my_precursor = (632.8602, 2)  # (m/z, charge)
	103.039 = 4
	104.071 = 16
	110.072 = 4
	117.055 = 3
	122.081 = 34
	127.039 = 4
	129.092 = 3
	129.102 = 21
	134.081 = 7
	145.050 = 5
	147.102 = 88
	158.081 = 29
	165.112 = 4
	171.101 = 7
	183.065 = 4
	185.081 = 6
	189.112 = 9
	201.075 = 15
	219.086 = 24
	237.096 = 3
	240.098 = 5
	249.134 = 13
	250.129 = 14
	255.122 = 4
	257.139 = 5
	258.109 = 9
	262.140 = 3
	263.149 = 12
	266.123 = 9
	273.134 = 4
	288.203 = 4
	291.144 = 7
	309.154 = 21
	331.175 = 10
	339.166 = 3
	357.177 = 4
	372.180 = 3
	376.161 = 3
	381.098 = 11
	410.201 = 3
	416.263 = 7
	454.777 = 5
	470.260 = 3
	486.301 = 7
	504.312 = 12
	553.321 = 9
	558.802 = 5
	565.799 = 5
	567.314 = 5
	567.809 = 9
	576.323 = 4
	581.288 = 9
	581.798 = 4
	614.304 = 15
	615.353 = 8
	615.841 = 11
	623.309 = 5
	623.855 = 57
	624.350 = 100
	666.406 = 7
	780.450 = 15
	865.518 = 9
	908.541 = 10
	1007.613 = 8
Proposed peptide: QEVKNLHQRL (confidence 0.99)
Modifications: none; Formula: C54H93N19O16; Intensity explained: 35%; Bonds covered: 8 of 9; Source protein: Tyrosine-protein phosphatase non-receptor type 6 (PTPN6, P29350); Protein positions: 254-263; Residues whose order the peaks leave open: Q1-E2
Ion assignments:
- 624.350: precursor-NH3^2
- 623.855: precursor-H2O^2
- 780.450: y6
- 504.312: y8^2
- 908.541: y7
- 553.321: y4
- 258.109: b2
- 1007.613: y8
- 666.406: y5
- 416.263: y3
- 567.314: b9^2
- 454.777: y7^2
- 558.802: b9-NH3^2
- 240.098: b2-H2O
- 357.177: b3
- 110.072: immonium H
- 288.203: y2
- 339.166: b3-H2O

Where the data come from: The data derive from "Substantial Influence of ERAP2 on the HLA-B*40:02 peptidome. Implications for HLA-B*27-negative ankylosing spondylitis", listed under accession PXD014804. The sample was obtained from Homo sapiens. The study asks how the aminopeptidase ERAP2 shapes the peptide repertoire presented by HLA-B*40:02, an MHC class I allele linked to ankylosing spondylitis. HLA-B*40:02-bound peptides from wild-type and CRISPR ERAP2-knockout C1R-B*40:02 transfectant cells were compared by label-free quantitative LC-MS/MS, with three independent preparations per cell line. Conditions of this sample: strain: HMy2.C1R transfected with HLA-B*40:02; material: B lymphoblastoid cells; extract: HLA class I-bound peptides (W6/32 immunoaffinity, acid elution). Protease digestion: not performed. The instrument was Q Exactive, and the fragmentation method was HCD.